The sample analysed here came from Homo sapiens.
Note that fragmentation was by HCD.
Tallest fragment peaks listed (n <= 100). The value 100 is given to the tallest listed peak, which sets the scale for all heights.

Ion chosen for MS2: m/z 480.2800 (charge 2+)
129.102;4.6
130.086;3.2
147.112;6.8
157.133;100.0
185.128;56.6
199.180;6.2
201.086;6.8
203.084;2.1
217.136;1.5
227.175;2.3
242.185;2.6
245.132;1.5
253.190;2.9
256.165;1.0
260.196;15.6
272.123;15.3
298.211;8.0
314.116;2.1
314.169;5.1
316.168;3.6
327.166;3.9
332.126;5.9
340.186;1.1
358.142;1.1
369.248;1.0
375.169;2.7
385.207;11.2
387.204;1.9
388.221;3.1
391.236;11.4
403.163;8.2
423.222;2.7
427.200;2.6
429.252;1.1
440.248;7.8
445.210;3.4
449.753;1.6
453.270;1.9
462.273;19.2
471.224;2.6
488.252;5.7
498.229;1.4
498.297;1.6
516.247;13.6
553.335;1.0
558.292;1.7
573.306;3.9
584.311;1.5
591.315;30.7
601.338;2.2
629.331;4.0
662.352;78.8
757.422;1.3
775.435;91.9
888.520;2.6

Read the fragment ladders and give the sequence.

The precursor, m/z 480.2800 with charge state 2+, has neutral mass 958.545 Da.

The y-ion series, read from the C-terminus, with a start of 19.018 (water plus a proton):
y1 147.112: +128.094 = K
y2 260.196: +113.084 = L/I
y3 391.236: +131.040 = M
y4 462.273: +71.037 = A
y5 591.315: +129.042 = E
y6 662.352: +71.037 = A
y7 775.435: +113.083 = L/I
y8 888.520: +113.085 = L/I
The whole peptide (MH+) lies 71.03 above the last y ion, matching A

Stepping through the b ions from the N-terminus, beginning from a proton (1.007):
b2 185.128: +184.121 = possibly A + L/I (order not shown)
b3 298.211: +113.083 = L/I
b4 369.248: +71.037 = A

With a calculated mass of 958.552 Da, ALLAEAMLK is the matched peptide. The ladders do not distinguish L from I.

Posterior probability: 99%
Peak annotations: 129.102 y1-H2O, 130.086 y1-NH3, 147.112 y1, 157.133 a2, 185.128 b2, 199.180 int LL-CO, 201.086 int AE, 203.084 int AM, 217.136 int ML-CO, 227.175 int LL, 242.185 y2-H2O, 245.132 int ML, 260.196 y2, 272.123 int AEA, 298.211 b3, 314.116 int EAM-H2O, 314.169 int LAE, 316.168 int AML, 332.126 int EAM, 369.248 b4, 385.207 int LAEA, 388.221 y7++, 391.236 y3, 403.163 int AEAM, 445.210 int EAML, 462.273 y4, 573.306 y5-H2O, 591.315 y5, 662.352 y6, 757.422 y7-H2O, 775.435 y7, 888.520 y8